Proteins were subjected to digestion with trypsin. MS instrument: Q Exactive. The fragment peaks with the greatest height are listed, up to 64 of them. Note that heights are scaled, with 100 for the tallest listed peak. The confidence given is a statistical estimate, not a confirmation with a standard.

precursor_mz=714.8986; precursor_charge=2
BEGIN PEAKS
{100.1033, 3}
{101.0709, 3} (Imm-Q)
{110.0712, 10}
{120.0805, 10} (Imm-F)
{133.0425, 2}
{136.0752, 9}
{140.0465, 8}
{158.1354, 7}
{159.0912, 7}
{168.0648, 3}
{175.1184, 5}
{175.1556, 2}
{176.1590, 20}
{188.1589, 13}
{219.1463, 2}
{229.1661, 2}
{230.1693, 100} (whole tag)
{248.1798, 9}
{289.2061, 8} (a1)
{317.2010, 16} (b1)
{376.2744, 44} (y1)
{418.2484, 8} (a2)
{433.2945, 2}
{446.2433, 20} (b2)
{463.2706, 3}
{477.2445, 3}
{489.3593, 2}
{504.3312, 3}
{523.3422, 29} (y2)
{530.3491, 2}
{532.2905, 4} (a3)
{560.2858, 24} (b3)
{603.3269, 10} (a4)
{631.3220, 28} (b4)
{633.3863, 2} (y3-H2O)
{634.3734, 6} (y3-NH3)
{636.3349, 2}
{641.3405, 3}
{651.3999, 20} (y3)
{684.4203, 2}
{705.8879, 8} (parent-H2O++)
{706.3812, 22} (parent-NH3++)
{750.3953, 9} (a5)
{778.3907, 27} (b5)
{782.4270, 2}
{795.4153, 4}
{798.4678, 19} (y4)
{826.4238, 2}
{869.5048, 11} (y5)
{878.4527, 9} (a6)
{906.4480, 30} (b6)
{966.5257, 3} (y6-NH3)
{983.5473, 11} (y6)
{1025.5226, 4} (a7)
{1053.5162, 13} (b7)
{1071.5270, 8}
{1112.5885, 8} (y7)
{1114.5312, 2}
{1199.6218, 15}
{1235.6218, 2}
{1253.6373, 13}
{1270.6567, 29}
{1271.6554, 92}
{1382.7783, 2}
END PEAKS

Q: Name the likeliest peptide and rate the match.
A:
  (tmt)-SENAFQFK(tmt) (prob. 0.99)

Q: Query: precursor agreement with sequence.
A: Error in ppm: +0.8 (calculated m/z 714.8980).